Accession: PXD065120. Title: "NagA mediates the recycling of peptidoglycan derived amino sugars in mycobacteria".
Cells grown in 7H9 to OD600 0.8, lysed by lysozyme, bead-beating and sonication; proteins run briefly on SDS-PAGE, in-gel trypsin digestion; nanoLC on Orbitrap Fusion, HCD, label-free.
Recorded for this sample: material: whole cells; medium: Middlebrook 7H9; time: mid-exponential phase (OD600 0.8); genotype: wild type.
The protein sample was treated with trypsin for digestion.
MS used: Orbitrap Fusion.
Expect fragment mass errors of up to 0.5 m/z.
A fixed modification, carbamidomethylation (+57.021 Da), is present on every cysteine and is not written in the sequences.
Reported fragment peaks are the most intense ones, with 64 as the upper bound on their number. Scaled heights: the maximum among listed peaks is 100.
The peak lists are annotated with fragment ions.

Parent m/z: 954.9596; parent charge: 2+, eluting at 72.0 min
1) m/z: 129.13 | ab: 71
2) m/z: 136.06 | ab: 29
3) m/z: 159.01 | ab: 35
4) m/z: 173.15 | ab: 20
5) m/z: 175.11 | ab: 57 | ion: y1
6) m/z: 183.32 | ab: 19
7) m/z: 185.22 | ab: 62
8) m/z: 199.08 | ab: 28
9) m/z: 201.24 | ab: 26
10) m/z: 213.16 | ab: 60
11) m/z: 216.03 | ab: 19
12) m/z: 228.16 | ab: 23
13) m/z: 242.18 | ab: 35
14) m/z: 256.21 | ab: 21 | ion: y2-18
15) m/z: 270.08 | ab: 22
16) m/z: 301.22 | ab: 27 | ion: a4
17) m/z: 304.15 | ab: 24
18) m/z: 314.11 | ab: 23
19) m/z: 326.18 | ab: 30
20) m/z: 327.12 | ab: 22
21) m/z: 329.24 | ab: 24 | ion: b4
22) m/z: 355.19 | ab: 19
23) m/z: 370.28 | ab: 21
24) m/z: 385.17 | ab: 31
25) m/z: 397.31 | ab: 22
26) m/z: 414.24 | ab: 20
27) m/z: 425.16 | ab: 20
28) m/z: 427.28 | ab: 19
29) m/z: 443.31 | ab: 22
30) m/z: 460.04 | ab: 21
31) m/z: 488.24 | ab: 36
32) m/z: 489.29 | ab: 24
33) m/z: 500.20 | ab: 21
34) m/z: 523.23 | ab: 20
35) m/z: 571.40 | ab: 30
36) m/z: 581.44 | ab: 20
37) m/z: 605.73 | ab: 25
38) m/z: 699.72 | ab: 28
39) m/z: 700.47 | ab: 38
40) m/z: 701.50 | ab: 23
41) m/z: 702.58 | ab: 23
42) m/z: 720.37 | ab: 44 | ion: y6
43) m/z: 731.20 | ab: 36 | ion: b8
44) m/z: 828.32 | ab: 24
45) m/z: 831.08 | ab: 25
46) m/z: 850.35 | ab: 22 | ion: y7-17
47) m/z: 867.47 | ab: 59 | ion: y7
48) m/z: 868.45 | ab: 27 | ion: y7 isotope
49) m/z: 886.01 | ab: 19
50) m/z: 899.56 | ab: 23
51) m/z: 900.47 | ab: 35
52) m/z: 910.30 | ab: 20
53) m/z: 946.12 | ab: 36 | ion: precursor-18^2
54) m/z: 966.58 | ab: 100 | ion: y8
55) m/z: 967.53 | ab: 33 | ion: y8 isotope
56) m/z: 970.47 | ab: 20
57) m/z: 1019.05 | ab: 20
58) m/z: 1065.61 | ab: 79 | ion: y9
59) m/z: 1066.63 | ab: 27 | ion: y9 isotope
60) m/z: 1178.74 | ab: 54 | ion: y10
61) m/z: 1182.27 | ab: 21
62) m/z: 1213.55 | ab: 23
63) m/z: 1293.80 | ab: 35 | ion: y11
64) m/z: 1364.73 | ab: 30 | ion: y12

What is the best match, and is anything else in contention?
AAEGTDADIVVFNTCAVR [0.99]

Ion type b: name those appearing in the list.
b4 and b8.

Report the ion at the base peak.
The signal at m/z 966.58 is annotated y8: the last 8 residues (VFNTCAVR), charge 1+.